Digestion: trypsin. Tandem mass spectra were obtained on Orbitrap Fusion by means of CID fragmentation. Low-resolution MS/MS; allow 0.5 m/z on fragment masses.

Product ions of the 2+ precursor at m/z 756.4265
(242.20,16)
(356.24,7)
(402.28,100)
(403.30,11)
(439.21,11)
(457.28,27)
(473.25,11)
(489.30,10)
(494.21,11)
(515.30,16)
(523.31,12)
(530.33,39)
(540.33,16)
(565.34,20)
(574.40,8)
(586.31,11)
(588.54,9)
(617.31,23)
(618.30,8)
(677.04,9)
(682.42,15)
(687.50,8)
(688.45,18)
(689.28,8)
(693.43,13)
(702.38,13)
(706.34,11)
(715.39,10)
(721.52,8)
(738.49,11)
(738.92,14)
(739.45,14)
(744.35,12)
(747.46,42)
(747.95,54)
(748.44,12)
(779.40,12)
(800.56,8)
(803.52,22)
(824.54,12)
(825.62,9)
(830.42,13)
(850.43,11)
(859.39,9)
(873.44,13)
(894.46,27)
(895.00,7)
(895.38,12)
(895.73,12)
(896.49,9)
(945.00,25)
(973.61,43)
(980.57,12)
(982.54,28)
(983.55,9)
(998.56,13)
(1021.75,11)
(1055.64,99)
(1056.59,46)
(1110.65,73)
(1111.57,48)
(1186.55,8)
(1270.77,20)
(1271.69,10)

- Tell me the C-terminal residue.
  It is arginine (R).

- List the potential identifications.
  - LQNTPGTLVVTAAAR	98%

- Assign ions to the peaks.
  242.20 -> b2, 356.24 -> b3, 439.21 -> b4-H2O, 457.28 -> b4, 489.30 -> y5, 588.54 -> y6, 687.50 -> y7, 747.46 -> p-H2O²⁺, 800.56 -> y8, 1055.64 -> y11, 1056.59 -> y11 iso1, 1270.77 -> y13, 1271.69 -> y13 iso1

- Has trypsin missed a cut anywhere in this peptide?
  None.

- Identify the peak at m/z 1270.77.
  m/z 1270.77 represents y13, namely the last 13 residues (NTPGTLVVTAAAR), charge 1+.

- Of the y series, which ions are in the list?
  y5, y6, y7, y8, y11 and y13.

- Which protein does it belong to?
  Probable acetate kinase (AB1Y20_007935, A0AB34IU47), residues 731 to 745.